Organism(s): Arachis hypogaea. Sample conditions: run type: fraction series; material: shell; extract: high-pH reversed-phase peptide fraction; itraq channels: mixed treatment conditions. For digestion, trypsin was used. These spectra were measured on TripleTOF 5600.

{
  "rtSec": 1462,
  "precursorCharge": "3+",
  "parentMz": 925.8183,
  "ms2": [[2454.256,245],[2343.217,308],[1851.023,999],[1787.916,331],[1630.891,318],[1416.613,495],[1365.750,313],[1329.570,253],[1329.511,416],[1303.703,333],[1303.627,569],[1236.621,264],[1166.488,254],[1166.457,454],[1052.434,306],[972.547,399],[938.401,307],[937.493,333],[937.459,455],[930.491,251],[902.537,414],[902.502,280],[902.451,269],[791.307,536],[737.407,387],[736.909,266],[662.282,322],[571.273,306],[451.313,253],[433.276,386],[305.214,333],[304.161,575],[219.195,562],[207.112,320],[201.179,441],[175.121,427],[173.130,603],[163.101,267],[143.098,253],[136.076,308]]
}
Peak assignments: y_1 (175.121), y_9 (972.547), y_12 (1303.627), y_17++ (937.459), y_21 (2343.217), b_1 (433.276), b_5 (902.537), b_10++ (736.909), b_13++ (902.451), tag ion (305.214), b_10++ isotope (737.407)
Best hit: [iTRAQ8plex]-QILQN[Deamidated]LRGEN[Deamidated]ESDEQGAIVTVR (60%); something unlisted (40%)